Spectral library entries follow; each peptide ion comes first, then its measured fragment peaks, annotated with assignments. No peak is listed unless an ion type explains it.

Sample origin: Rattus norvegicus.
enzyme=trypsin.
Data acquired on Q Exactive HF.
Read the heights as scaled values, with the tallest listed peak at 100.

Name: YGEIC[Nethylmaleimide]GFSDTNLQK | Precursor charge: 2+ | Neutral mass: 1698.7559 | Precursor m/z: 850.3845
Peak	Peak m/z	rel_int (%)	annotation
1	120.081	16	immonium F
2	129.102	72	y1-H2O
3	130.086	11	y1-NH3
4	136.075	84	immonium Y
5	147.112	16	y1
6	187.071	16	GE internal
7	193.097	8	a2
8	215.138	13	EI-CO internal
9	221.092	76	b2
10	243.134	7	EI internal
11	257.161	10	y2-H2O
12	258.143	12	y2-NH3
13	275.171	10	y2
14	292.129	8	GFS internal
15	300.154	13	GEI internal
16	322.139	13	a3
17	350.133	100	b3
18	388.254	7	y3
19	502.298	10	y4
20	603.348	19	y5
21	718.367	13	y6
22	740.344	15	y12 2+
23	805.409	30	y7
24	952.465	11	y8
25	1009.488	46	y9
26	1220.546	11	y10-NH3
27	1237.550	60	y10
28	1350.645	14	y11
Reliability: 99%

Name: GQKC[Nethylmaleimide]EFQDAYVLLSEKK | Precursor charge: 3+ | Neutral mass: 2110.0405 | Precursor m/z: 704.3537
Peak	Peak m/z	rel_int (%)	annotation
1	147.113	40	y1
2	169.060	13	b2-NH3
3	186.086	24	b2
4	275.208	30	y2
5	491.281	53	y4
6	604.366	64	y5
7	671.284	15	b5
8	717.452	100	y6
9	816.521	60	y7
10	963.477	13	y15 2+
11	1050.615	12	y9
12	1061.437	17	b8
13	1132.466	24	b9
14	1165.637	24	y10
15	1295.555	16	b10
Reliability: 99%

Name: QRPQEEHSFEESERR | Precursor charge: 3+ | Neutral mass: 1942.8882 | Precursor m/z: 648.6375
Peak	Peak m/z	rel_int (%)	annotation
1	166.112	30	y2 2+
2	175.119	85	y1
3	268.139	20	b2-NH3
4	274.152	8	y4 2+
5	285.166	24	b2
6	338.675	12	y5 2+
7	453.215	14	b7 2+
8	496.728	11	b8 2+
9	520.242	14	y8 2+
10	580.264	10	y9-NH3 2+
11	588.771	29	y9 2+
12	639.315	32	b5
13	642.635	49	precursor-H2O 3+
14	642.961	100	precursor-NH3 3+
15	653.287	10	y10 2+
16	717.814	11	y11 2+
17	768.361	27	b6
18	830.371	54	y13 2+
19	1022.465	12	y8-NH3
Reliability: 99%

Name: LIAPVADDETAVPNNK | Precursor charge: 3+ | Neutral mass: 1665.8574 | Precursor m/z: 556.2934
Peak	Peak m/z	rel_int (%)	annotation
1	129.102	100	y1-H2O
2	130.086	14	y1-NH3
3	147.112	28	y1
4	199.180	39	a2
5	227.175	35	b2
6	261.157	17	y2
7	268.165	14	APV internal
8	298.210	9	b3
9	383.190	9	PVAD internal
10	455.226	14	y4-NH3
11	472.251	87	y4
12	498.218	10	PVADD internal
13	571.316	11	y5
14	642.351	11	y6
15	743.390	10	y7
Reliability: 99%

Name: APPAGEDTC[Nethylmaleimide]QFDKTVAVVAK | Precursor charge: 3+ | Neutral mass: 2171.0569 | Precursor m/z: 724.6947
Peak	Peak m/z	rel_int (%)	annotation
1	159.113	35	y3 2+
2	169.097	100	b2
3	200.139	16	y2-H2O
4	201.123	17	y2-NH3
5	218.150	72	y2
6	226.118	14	PAG internal
7	266.150	18	b3
8	317.218	59	y3
9	355.161	22	PAGE internal
10	416.285	13	y4
11	470.185	26	PAGED internal
12	487.325	27	y5
13	668.660	12	y18 3+
14	668.997	25	y18 3+ isotope
15	687.442	18	y7
16	701.014	57	y19 3+
17	918.449	33	y16 2+
18	930.571	20	y9
19	953.963	25	y17 2+
20	993.976	13	y18-NH3 2+
21	1002.492	97	y18 2+
22	1077.628	16	y10
Reliability: 99%

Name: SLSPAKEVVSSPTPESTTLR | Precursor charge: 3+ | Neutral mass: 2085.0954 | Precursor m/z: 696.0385
Peak	Peak m/z	rel_int (%)	annotation
1	173.128	42	a2
2	175.119	32	y1
3	186.124	8	y3-H2O 2+
4	201.124	33	b2
5	288.155	8	b3
6	402.216	37	y7 2+
7	577.326	18	y5
8	706.369	12	y6
9	803.426	100	y7
10	812.450	13	b8
11	904.469	12	y8
12	983.502	8	y9-H2O
13	1001.531	45	y9
14	1085.579	11	b11
15	1175.573	10	y11
Reliability: 99%